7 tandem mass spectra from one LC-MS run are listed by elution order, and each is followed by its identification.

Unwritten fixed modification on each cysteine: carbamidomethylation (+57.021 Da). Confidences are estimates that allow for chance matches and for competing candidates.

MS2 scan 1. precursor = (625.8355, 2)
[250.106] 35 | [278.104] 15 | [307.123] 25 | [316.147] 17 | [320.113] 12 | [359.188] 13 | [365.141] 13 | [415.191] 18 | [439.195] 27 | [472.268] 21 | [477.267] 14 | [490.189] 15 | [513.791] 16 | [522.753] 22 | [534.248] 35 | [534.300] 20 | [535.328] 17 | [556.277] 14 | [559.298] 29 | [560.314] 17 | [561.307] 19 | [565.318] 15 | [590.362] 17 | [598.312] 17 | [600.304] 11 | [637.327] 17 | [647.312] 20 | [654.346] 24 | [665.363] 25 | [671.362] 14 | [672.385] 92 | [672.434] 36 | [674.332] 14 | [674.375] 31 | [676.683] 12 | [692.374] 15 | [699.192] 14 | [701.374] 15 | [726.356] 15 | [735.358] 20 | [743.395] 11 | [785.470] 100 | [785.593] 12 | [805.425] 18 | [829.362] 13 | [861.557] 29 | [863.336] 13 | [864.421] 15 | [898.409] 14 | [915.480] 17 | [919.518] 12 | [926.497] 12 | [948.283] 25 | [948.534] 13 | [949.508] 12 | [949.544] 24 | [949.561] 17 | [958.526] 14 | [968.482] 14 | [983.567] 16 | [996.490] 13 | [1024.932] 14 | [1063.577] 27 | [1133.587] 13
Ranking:
* TSNYLISLDPK (99%)
Mass error: +0.8 ppm
Share of listed intensity explained: 26%
Precursor neutral mass: 1249.656 Da
Assignments:
[250.106] 35 = ? | [278.104] 15 = ? | [307.123] 25 = ? | [316.147] 17 = internal-SLD | [320.113] 12 = ? | [359.188] 13 = y3 | [365.141] 13 = internal-SNY | [415.191] 18 = ? | [439.195] 27 = ? | [472.268] 21 = y4 | [477.267] 14 = internal-YLIS | [490.189] 15 = ? | [513.791] 16 = ? | [522.753] 22 = ? | [534.248] 35 = ? | [534.300] 20 = ? | [535.328] 17 = ? | [556.277] 14 = ? | [559.298] 29 = y5 | [560.314] 17 = ? | [561.307] 19 = ? | [565.318] 15 = ? | [590.362] 17 = ? | [598.312] 17 = ? | [600.304] 11 = ? | [637.327] 17 = ? | [647.312] 20 = ? | [654.346] 24 = ? | [665.363] 25 = ? | [671.362] 14 = ? | [672.385] 92 = y6 | [672.434] 36 = ? | [674.332] 14 = b6-H2O | [674.375] 31 = ? | [676.683] 12 = ? | [692.374] 15 = b6 | [699.192] 14 = ? | [701.374] 15 = ? | [726.356] 15 = ? | [735.358] 20 = ? | [743.395] 11 = ? | [785.470] 100 = y7 | [785.593] 12 = ? | [805.425] 18 = ? | [829.362] 13 = ? | [861.557] 29 = ? | [863.336] 13 = ? | [864.421] 15 = ? | [898.409] 14 = ? | [915.480] 17 = ? | [919.518] 12 = ? | [926.497] 12 = ? | [948.283] 25 = ? | [948.534] 13 = y8 | [949.508] 12 = ? | [949.544] 24 = ? | [949.561] 17 = ? | [958.526] 14 = ? | [968.482] 14 = ? | [983.567] 16 = ? | [996.490] 13 = ? | [1024.932] 14 = ? | [1063.577] 27 = ? | [1133.587] 13 = ?

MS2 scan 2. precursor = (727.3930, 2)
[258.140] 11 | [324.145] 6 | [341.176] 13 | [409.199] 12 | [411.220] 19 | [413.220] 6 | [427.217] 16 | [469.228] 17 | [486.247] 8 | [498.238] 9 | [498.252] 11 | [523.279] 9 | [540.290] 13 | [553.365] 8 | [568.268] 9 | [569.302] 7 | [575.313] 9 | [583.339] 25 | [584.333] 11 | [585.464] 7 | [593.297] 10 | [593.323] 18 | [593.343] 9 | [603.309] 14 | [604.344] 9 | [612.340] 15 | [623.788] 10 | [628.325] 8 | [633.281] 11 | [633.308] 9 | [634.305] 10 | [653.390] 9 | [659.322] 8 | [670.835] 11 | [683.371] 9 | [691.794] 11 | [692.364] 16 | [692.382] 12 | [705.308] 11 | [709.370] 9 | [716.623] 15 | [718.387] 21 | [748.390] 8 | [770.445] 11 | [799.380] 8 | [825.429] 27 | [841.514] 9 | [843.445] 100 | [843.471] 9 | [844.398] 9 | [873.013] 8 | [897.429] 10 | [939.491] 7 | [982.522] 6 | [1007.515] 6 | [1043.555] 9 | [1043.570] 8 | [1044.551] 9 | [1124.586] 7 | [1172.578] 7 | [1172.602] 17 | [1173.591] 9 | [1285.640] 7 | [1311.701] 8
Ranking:
* APLESLPLEEVEK (90%)
Mass error: +0.2 ppm
Share of listed intensity explained: 40%
Precursor neutral mass: 1452.771 Da
Assignments:
[258.140] 11 = y2-H2O | [324.145] 6 = ? | [341.176] 13 = ? | [409.199] 12 = ? | [411.220] 19 = b4 | [413.220] 6 = y7-H2O²⁺ | [427.217] 16 = internal-PLES | [469.228] 17 = internal-PLEE | [486.247] 8 = y4-H2O | [498.238] 9 = ? | [498.252] 11 = b5 | [523.279] 9 = ? | [540.290] 13 = ? | [553.365] 8 = ? | [568.268] 9 = ? | [569.302] 7 = ? | [575.313] 9 = ? | [583.339] 25 = ? | [584.333] 11 = ? | [585.464] 7 = ? | [593.297] 10 = ? | [593.323] 18 = b6-H2O | [593.343] 9 = ? | [603.309] 14 = ? | [604.344] 9 = ? | [612.340] 15 = ? | [623.788] 10 = ? | [628.325] 8 = ? | [633.281] 11 = ? | [633.308] 9 = y5 | [634.305] 10 = ? | [653.390] 9 = ? | [659.322] 8 = ? | [670.835] 11 = ? | [683.371] 9 = y12-NH3²⁺ | [691.794] 11 = ? | [692.364] 16 = ? | [692.382] 12 = ? | [705.308] 11 = ? | [709.370] 9 = ? | [716.623] 15 = ? | [718.387] 21 = prec-H2O²⁺ | [748.390] 8 = ? | [770.445] 11 = ? | [799.380] 8 = ? | [825.429] 27 = y7-H2O | [841.514] 9 = ? | [843.445] 100 = y7 | [843.471] 9 = ? | [844.398] 9 = ? | [873.013] 8 = ? | [897.429] 10 = ? | [939.491] 7 = y8-NH3 | [982.522] 6 = ? | [1007.515] 6 = ? | [1043.555] 9 = y9 | [1043.570] 8 = ? | [1044.551] 9 = y9 iso1 | [1124.586] 7 = ? | [1172.578] 7 = ? | [1172.602] 17 = y10 | [1173.591] 9 = ? | [1285.640] 7 = ? | [1311.701] 8 = ?

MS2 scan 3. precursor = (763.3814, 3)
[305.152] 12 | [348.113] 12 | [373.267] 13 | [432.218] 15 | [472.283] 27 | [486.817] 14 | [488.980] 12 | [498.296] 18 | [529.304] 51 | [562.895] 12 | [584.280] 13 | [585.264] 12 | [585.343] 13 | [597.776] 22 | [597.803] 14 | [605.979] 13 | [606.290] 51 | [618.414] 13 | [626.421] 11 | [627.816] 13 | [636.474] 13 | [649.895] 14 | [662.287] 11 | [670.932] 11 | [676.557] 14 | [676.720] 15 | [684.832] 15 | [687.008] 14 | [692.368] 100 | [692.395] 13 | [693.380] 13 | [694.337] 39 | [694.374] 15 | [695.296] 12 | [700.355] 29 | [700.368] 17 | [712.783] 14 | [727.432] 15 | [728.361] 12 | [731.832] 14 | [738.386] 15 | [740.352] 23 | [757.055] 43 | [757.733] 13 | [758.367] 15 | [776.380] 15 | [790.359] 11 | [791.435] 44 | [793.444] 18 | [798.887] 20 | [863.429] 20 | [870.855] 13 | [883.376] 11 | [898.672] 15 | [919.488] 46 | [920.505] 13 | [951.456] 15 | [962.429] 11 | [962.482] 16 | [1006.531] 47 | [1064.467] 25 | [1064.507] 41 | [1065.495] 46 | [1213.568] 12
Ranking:
* RDIISDYSNFASQVYGPLSR (99%)
Mass error: -0.4 ppm
Share of listed intensity explained: 43%
Precursor neutral mass: 2287.122 Da
Assignments:
[305.152] 12 = ? | [348.113] 12 = ? | [373.267] 13 = ? | [432.218] 15 = b7²⁺ | [472.283] 27 = y4 | [486.817] 14 = ? | [488.980] 12 = ? | [498.296] 18 = b4 | [529.304] 51 = y5 | [562.895] 12 = ? | [584.280] 13 = ? | [585.264] 12 = ? | [585.343] 13 = b5 | [597.776] 22 = b10-NH3²⁺ | [597.803] 14 = ? | [605.979] 13 = ? | [606.290] 51 = b10²⁺ | [618.414] 13 = ? | [626.421] 11 = ? | [627.816] 13 = ? | [636.474] 13 = ? | [649.895] 14 = ? | [662.287] 11 = ? | [670.932] 11 = ? | [676.557] 14 = ? | [676.720] 15 = ? | [684.832] 15 = ? | [687.008] 14 = ? | [692.368] 100 = y6 | [692.395] 13 = ? | [693.380] 13 = ? | [694.337] 39 = ? | [694.374] 15 = ? | [695.296] 12 = ? | [700.355] 29 = ? | [700.368] 17 = b6 | [712.783] 14 = ? | [727.432] 15 = ? | [728.361] 12 = ? | [731.832] 14 = ? | [738.386] 15 = ? | [740.352] 23 = b13-H2O²⁺ | [757.055] 43 = ? | [757.733] 13 = ? | [758.367] 15 = ? | [776.380] 15 = ? | [790.359] 11 = b14-NH3²⁺ | [791.435] 44 = y7 | [793.444] 18 = ? | [798.887] 20 = b14²⁺ | [863.429] 20 = b7 | [870.855] 13 = ? | [883.376] 11 = ? | [898.672] 15 = ? | [919.488] 46 = y8 | [920.505] 13 = ? | [951.456] 15 = ? | [962.429] 11 = ? | [962.482] 16 = ? | [1006.531] 47 = y9 | [1064.467] 25 = ? | [1064.507] 41 = b9 | [1065.495] 46 = ? | [1213.568] 12 = ?

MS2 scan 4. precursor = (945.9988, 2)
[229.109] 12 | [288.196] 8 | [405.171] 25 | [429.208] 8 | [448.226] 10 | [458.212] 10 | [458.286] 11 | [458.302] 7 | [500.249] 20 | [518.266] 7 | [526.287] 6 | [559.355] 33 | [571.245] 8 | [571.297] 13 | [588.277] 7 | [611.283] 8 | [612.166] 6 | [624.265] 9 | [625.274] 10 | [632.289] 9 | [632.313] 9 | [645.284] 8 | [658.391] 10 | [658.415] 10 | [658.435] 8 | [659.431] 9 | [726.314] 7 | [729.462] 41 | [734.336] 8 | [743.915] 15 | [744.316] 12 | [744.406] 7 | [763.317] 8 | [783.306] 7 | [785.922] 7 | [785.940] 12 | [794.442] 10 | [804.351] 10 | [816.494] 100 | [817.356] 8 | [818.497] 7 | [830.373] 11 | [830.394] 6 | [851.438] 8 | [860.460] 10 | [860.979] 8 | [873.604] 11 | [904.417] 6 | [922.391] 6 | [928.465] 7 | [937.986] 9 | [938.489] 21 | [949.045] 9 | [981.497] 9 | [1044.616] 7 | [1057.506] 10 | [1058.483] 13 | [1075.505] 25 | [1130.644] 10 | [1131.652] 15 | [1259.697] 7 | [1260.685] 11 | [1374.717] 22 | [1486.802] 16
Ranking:
* TAMTLNESNISAVTGLIR (99%)
Mass error: -2.7 ppm
Share of listed intensity explained: 48%
Precursor neutral mass: 1889.983 Da
Assignments:
[229.109] 12 = ? | [288.196] 8 = ? | [405.171] 25 = ? | [429.208] 8 = ? | [448.226] 10 = ? | [458.212] 10 = ? | [458.286] 11 = ? | [458.302] 7 = y4 | [500.249] 20 = b5-H2O | [518.266] 7 = b5 | [526.287] 6 = ? | [559.355] 33 = y5 | [571.245] 8 = ? | [571.297] 13 = ? | [588.277] 7 = ? | [611.283] 8 = ? | [612.166] 6 = ? | [624.265] 9 = ? | [625.274] 10 = ? | [632.289] 9 = ? | [632.313] 9 = b6 | [645.284] 8 = ? | [658.391] 10 = ? | [658.415] 10 = y6 | [658.435] 8 = ? | [659.431] 9 = ? | [726.314] 7 = ? | [729.462] 41 = y7 | [734.336] 8 = ? | [743.915] 15 = y14²⁺ | [744.316] 12 = b7-NH3 | [744.406] 7 = ? | [763.317] 8 = ? | [783.306] 7 = ? | [785.922] 7 = y15-NH3²⁺ | [785.940] 12 = ? | [794.442] 10 = y15²⁺ | [804.351] 10 = ? | [816.494] 100 = y8 | [817.356] 8 = ? | [818.497] 7 = ? | [830.373] 11 = b8-H2O | [830.394] 6 = ? | [851.438] 8 = y16-NH3²⁺ | [860.460] 10 = ? | [860.979] 8 = ? | [873.604] 11 = ? | [904.417] 6 = ? | [922.391] 6 = ? | [928.465] 7 = ? | [937.986] 9 = ? | [938.489] 21 = ? | [949.045] 9 = ? | [981.497] 9 = ? | [1044.616] 7 = ? | [1057.506] 10 = b10-H2O | [1058.483] 13 = b10-NH3 | [1075.505] 25 = b10 | [1130.644] 10 = y11 | [1131.652] 15 = y11 iso1 | [1259.697] 7 = y12 | [1260.685] 11 = ? | [1374.717] 22 = ? | [1486.802] 16 = y14

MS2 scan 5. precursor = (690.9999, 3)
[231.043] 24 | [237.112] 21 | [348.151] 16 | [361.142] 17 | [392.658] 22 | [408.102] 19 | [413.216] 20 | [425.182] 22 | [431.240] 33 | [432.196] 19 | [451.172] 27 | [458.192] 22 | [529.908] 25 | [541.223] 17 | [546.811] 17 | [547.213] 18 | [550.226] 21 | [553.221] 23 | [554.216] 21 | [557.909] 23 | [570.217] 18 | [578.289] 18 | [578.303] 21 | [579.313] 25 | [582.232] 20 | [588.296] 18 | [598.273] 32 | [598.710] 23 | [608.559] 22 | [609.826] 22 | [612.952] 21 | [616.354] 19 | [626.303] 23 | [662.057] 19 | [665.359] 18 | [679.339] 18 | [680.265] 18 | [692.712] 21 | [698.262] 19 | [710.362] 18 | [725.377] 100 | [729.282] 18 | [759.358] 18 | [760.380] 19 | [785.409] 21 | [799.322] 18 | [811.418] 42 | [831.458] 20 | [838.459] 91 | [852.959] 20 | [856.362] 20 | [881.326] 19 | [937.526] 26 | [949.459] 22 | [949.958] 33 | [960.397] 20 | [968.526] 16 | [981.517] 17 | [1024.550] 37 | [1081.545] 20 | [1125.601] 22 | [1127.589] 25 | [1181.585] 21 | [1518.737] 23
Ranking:
* SSGGYTYTETSVLFFHFK (90%)
Mass error: +2.1 ppm
Share of listed intensity explained: 27%
Precursor neutral mass: 2069.978 Da
Assignments:
[231.043] 24 = ? | [237.112] 21 = ? | [348.151] 16 = ? | [361.142] 17 = ? | [392.658] 22 = ? | [408.102] 19 = ? | [413.216] 20 = ? | [425.182] 22 = ? | [431.240] 33 = y3 | [432.196] 19 = ? | [451.172] 27 = ? | [458.192] 22 = ? | [529.908] 25 = ? | [541.223] 17 = ? | [546.811] 17 = ? | [547.213] 18 = ? | [550.226] 21 = ? | [553.221] 23 = b6 | [554.216] 21 = ? | [557.909] 23 = ? | [570.217] 18 = ? | [578.289] 18 = ? | [578.303] 21 = y4 | [579.313] 25 = ? | [582.232] 20 = ? | [588.296] 18 = ? | [598.273] 32 = ? | [598.710] 23 = ? | [608.559] 22 = ? | [609.826] 22 = ? | [612.952] 21 = ? | [616.354] 19 = ? | [626.303] 23 = ? | [662.057] 19 = ? | [665.359] 18 = ? | [679.339] 18 = ? | [680.265] 18 = ? | [692.712] 21 = ? | [698.262] 19 = b7-H2O | [710.362] 18 = ? | [725.377] 100 = y5 | [729.282] 18 = ? | [759.358] 18 = ? | [760.380] 19 = ? | [785.409] 21 = ? | [799.322] 18 = b8-H2O | [811.418] 42 = ? | [831.458] 20 = ? | [838.459] 91 = y6 | [852.959] 20 = ? | [856.362] 20 = ? | [881.326] 19 = ? | [937.526] 26 = y7 | [949.459] 22 = ? | [949.958] 33 = ? | [960.397] 20 = ? | [968.526] 16 = ? | [981.517] 17 = ? | [1024.550] 37 = y8 | [1081.545] 20 = ? | [1125.601] 22 = y9 | [1127.589] 25 = ? | [1181.585] 21 = ? | [1518.737] 23 = y12

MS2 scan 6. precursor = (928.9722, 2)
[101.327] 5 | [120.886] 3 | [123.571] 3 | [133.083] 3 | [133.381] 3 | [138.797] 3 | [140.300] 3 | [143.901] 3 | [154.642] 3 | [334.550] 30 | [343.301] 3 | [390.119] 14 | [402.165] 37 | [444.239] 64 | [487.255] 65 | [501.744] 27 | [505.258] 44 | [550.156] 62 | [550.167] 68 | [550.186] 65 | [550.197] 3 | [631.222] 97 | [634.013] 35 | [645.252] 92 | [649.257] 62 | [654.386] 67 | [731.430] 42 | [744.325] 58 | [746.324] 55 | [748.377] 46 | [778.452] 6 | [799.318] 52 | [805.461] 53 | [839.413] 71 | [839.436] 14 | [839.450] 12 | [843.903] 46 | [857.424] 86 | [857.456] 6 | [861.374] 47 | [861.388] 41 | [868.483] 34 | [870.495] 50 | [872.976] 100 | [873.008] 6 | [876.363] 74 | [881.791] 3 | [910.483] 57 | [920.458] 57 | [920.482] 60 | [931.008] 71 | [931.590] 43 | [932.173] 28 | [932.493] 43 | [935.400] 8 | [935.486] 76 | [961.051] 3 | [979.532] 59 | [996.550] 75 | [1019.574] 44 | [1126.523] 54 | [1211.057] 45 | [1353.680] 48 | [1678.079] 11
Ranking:
* DSMTDVIVQHLITEQK (90%)
Mass error: -2.8 ppm
Share of listed intensity explained: 28%
Precursor neutral mass: 1855.930 Da
Assignments:
[101.327] 5 = ? | [120.886] 3 = ? | [123.571] 3 = ? | [133.083] 3 = ? | [133.381] 3 = ? | [138.797] 3 = ? | [140.300] 3 = ? | [143.901] 3 = ? | [154.642] 3 = ? | [334.550] 30 = ? | [343.301] 3 = ? | [390.119] 14 = ? | [402.165] 37 = ? | [444.239] 64 = ? | [487.255] 65 = y4-H2O | [501.744] 27 = ? | [505.258] 44 = y4 | [550.156] 62 = ? | [550.167] 68 = ? | [550.186] 65 = b5 | [550.197] 3 = ? | [631.222] 97 = ? | [634.013] 35 = ? | [645.252] 92 = ? | [649.257] 62 = b6 | [654.386] 67 = y11²⁺ | [731.430] 42 = y6 | [744.325] 58 = b7-H2O | [746.324] 55 = ? | [748.377] 46 = ? | [778.452] 6 = ? | [799.318] 52 = ? | [805.461] 53 = ? | [839.413] 71 = ? | [839.436] 14 = ? | [839.450] 12 = ? | [843.903] 46 = ? | [857.424] 86 = ? | [857.456] 6 = ? | [861.374] 47 = ? | [861.388] 41 = b8 | [868.483] 34 = y7 | [870.495] 50 = ? | [872.976] 100 = ? | [873.008] 6 = ? | [876.363] 74 = ? | [881.791] 3 = ? | [910.483] 57 = ? | [920.458] 57 = prec-NH3²⁺ | [920.482] 60 = ? | [931.008] 71 = ? | [931.590] 43 = ? | [932.173] 28 = ? | [932.493] 43 = ? | [935.400] 8 = ? | [935.486] 76 = ? | [961.051] 3 = ? | [979.532] 59 = y8-NH3 | [996.550] 75 = y8 | [1019.574] 44 = ? | [1126.523] 54 = b10 | [1211.057] 45 = ? | [1353.680] 48 = ? | [1678.079] 11 = ?

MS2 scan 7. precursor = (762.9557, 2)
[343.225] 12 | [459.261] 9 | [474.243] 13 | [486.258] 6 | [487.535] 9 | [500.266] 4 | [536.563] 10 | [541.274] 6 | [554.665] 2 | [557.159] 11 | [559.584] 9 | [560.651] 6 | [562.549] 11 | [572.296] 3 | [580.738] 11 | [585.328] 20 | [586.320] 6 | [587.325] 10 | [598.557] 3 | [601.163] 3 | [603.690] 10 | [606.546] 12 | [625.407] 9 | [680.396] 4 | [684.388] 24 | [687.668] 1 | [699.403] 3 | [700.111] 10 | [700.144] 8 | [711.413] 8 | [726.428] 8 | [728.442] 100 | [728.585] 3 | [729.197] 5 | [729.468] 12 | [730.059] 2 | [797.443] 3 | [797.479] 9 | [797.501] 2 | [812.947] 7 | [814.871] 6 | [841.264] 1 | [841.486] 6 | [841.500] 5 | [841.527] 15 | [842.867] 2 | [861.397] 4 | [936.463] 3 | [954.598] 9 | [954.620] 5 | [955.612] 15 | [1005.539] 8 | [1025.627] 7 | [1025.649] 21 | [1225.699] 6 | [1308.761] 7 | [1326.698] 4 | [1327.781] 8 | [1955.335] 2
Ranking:
* VVTAEAIIPFPLVR (90%)
Mass error: -7.0 ppm
Share of listed intensity explained: 36%
Precursor neutral mass: 1523.897 Da
Assignments:
[343.225] 12 = ? | [459.261] 9 = ? | [474.243] 13 = ? | [486.258] 6 = ? | [487.535] 9 = ? | [500.266] 4 = b5 | [536.563] 10 = ? | [541.274] 6 = ? | [554.665] 2 = ? | [557.159] 11 = ? | [559.584] 9 = ? | [560.651] 6 = ? | [562.549] 11 = ? | [572.296] 3 = ? | [580.738] 11 = ? | [585.328] 20 = ? | [586.320] 6 = ? | [587.325] 10 = ? | [598.557] 3 = ? | [601.163] 3 = ? | [603.690] 10 = ? | [606.546] 12 = ? | [625.407] 9 = ? | [680.396] 4 = ? | [684.388] 24 = b7 | [687.668] 1 = ? | [699.403] 3 = ? | [700.111] 10 = ? | [700.144] 8 = ? | [711.413] 8 = y6-NH3 | [726.428] 8 = ? | [728.442] 100 = y6 | [728.585] 3 = ? | [729.197] 5 = ? | [729.468] 12 = ? | [730.059] 2 = ? | [797.443] 3 = ? | [797.479] 9 = b8 | [797.501] 2 = ? | [812.947] 7 = ? | [814.871] 6 = ? | [841.264] 1 = ? | [841.486] 6 = ? | [841.500] 5 = ? | [841.527] 15 = y7 | [842.867] 2 = ? | [861.397] 4 = ? | [936.463] 3 = ? | [954.598] 9 = ? | [954.620] 5 = y8 | [955.612] 15 = ? | [1005.539] 8 = ? | [1025.627] 7 = ? | [1025.649] 21 = y9 | [1225.699] 6 = ? | [1308.761] 7 = y12-H2O | [1326.698] 4 = ? | [1327.781] 8 = ? | [1955.335] 2 = ?

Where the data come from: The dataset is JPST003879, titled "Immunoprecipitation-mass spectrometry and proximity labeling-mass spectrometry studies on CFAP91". The sample was taken from Mus musculus. Proteins were digested with trypsin.